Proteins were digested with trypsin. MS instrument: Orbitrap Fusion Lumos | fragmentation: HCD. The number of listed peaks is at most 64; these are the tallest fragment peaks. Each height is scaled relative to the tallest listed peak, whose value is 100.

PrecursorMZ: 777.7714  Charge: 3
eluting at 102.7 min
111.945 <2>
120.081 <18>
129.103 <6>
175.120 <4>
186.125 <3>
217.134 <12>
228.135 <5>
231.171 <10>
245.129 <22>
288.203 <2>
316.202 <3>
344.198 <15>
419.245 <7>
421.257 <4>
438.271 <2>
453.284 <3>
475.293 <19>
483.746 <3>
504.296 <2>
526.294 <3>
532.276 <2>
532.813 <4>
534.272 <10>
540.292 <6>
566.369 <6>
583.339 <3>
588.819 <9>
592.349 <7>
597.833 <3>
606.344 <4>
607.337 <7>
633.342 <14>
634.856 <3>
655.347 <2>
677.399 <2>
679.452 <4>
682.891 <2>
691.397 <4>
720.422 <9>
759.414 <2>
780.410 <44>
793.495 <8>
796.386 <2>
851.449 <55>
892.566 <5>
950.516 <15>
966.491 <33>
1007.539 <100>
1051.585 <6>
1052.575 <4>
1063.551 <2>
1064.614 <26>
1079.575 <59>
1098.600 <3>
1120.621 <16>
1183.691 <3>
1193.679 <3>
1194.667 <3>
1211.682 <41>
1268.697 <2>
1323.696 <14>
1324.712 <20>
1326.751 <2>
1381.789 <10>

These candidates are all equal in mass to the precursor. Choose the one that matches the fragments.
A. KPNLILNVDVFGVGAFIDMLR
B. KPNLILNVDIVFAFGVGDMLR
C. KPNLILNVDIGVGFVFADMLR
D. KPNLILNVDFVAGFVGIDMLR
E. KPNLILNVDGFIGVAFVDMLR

Answer: E
Count the b and y ions that match: 11 for A, 11 for B, 12 for C, 15 for D and 23 for E.

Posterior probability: 99%
Peaks accounted for: 120.081 = F immonium, 175.120 = y1, 228.135 = int NL, 288.203 = y2, 419.245 = y3, 438.271 = b8-NH3++, 453.284 = b4, 504.296 = b9++, 532.813 = b10++, 534.272 = y4, 566.369 = b5, 597.833 = b11-NH3++, 606.344 = b11++, 633.342 = y5, 679.452 = b6, 682.891 = b13-NH3++, 691.397 = b13++, 780.410 = y6, 793.495 = b7, 851.449 = y7, 892.566 = b8, 950.516 = y8, 1007.539 = y9, 1064.614 = b10, 1120.621 = y10, 1183.691 = a11, 1193.679 = b11-H2O, 1194.667 = b11-NH3, 1211.682 = b11, 1324.712 = y12, 1381.789 = b13